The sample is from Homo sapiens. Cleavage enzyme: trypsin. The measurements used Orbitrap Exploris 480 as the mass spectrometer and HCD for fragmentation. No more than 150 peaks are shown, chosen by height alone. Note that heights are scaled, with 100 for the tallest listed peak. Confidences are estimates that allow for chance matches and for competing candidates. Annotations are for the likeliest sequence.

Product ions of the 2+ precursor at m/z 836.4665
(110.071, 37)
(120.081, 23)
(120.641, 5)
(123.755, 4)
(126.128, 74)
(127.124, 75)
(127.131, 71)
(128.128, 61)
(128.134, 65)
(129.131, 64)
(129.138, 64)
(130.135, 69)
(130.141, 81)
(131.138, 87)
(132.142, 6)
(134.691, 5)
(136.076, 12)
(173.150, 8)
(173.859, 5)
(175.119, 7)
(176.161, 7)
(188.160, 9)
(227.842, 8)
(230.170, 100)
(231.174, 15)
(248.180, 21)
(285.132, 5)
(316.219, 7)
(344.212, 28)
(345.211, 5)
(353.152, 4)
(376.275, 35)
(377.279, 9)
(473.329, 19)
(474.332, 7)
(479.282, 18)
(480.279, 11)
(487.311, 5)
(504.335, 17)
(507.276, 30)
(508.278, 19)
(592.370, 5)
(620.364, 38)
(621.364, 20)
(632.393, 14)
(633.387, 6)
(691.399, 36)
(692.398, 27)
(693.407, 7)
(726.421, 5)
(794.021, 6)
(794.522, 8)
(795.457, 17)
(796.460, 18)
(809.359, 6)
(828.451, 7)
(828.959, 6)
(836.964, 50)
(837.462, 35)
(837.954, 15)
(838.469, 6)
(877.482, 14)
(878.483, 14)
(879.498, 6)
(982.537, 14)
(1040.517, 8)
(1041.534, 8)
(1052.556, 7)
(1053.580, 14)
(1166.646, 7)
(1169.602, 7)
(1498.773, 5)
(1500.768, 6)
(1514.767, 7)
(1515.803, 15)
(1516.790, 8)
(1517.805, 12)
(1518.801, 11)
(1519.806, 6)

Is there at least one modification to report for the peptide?
Yes. Present: a TMT 6/10/11-plex tag on the N-terminus and a TMT 6/10/11-plex tag on K9.

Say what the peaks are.
| m/z | ion |
|---|---|
| 376.275 | y1 |
| 504.335 | y2 |
| 632.393 | y3 |
| 795.457 | y4 |
| 1052.556 | y6 |
| 344.212 | b1 |
| 507.276 | b2 |
| 620.364 | b3 |
| 691.399 | b4 |
| 877.482 | b5 |
| 487.311 | y2-NH3 |
| 316.219 | a1 |
| 479.282 | a2 |
| 592.370 | a3 |
| 136.076 | immonium Y |
| 230.170 | whole tag |
| 126.128 | tag reporter |
| 127.124 | tag reporter |
| 127.131 | tag reporter |
| 128.128 | tag reporter |
| 128.134 | tag reporter |
| 129.131 | tag reporter |
| 129.138 | tag reporter |
| 130.135 | tag reporter |
| 130.141 | tag reporter |
| 131.138 | tag reporter |
| 132.142 | tag reporter 13C |
| 231.174 | whole tag 13C |
| 377.279 | y1 13C |
| 508.278 | b2 13C |
| 621.364 | b3 13C |
| 692.398 | b4 13C |
| 693.407 | b4 13C2 |
| 878.483 | b5 13C |

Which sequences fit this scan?
  [TMT6plex]-NYLAWYQQK[TMT6plex] (99%)

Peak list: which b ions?
b1, b2, b3, b4 and b5.

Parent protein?
Immunoglobulin kappa variable 4-1 (IGKV4-1, P06312), residues 57 to 65 (other genes whose proteins hold it: 1).

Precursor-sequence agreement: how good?
m/z calculated: 836.4666. Resulting error: -0.1 ppm.